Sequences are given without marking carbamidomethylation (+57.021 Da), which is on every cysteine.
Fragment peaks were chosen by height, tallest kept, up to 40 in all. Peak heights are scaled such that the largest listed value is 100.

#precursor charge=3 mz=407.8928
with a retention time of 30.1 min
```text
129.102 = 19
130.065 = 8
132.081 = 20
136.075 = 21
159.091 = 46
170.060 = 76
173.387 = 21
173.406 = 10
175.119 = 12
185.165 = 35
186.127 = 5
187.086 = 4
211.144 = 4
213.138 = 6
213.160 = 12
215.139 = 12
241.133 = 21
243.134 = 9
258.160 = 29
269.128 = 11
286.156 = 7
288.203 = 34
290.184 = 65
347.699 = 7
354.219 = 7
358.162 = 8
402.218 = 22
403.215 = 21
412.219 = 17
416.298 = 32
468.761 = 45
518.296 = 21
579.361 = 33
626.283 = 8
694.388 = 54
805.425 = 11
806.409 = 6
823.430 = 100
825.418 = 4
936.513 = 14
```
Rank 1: WVIEDYKIR
Est. probability: 0.99
Other candidates: n/a
Formula: C58H88N14O15 | Mass error: +1.0 ppm | Explained intensity: 75% | Bond coverage: 8 of 8 | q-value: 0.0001 | Source protein: Small ribosomal subunit protein uS3 (rpsC, A0A0D8FWT4) | Observed mass: 1220.657 Da
Peaks accounted for: {"823.430": "y6", "290.184": "y4++", "694.388": "y5", "159.091": "immonium W", "468.761": "y7++", "185.165": "int(VI-CO)", "288.203": "y2", "579.361": "y4", "416.298": "y3", "258.160": "a2", "402.218": "precursor-NH3+++", "518.296": "y8++", "136.075": "immonium Y", "403.215": "y6-H2O++", "412.219": "y6++", "936.513": "y7", "175.119": "y1", "215.139": "int(IE-CO)", "213.160": "int(VI)", "805.425": "y6-H2O", "243.134": "int(IE)", "358.162": "int(IED)", "347.699": "y5++", "286.156": "b2", "806.409": "y6-NH3"}

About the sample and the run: Source species: Ferrimicrobium acidiphilum DSM 19497. Recorded for this sample: run type: fraction series; strain: DSM 19497; material: cells; fraction: basic reverse phase fraction 11. The sample was digested using trypsin. For these measurements the instrument was Orbitrap Fusion and fragmentation was done by HCD.